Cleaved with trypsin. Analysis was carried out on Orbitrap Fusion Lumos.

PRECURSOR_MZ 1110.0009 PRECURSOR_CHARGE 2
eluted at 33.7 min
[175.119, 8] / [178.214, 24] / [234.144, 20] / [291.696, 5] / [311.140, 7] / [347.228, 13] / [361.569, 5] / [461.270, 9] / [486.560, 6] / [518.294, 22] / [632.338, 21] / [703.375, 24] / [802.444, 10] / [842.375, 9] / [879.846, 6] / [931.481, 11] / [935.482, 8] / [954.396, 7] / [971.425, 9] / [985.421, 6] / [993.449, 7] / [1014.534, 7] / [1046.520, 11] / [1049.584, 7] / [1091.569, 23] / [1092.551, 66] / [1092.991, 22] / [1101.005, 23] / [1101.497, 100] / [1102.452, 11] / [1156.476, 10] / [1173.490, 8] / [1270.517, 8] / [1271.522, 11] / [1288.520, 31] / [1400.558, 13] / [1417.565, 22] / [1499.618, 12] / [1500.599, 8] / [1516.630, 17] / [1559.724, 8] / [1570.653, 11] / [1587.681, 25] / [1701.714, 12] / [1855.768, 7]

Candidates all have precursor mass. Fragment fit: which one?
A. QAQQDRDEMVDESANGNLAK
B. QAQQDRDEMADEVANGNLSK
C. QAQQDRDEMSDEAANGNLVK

B
Series b and y, matched ions: 3 for A, 19 for B and 3 for C.

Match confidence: 0.99
What each peak is:
234.144	y2
311.140	b3-NH3
347.228	y3
461.270	y4
518.294	y5
632.338	y6
703.375	y7
802.444	y8
842.375	b7
931.481	y9
954.396	b8-NH3
971.425	b8
993.449	b18++
1046.520	y10
1101.005	precursor-H2O++
1101.497	precursor-NH3++
1102.452	b9
1156.476	b10-NH3
1173.490	b10
1270.517	b11-H2O
1271.522	b11-H2O 13C
1288.520	b11
1400.558	b12-NH3
1417.565	b12
1499.618	b13-NH3
1516.630	b13
1570.653	b14-NH3
1587.681	b14
1701.714	b15
1855.768	b17-NH3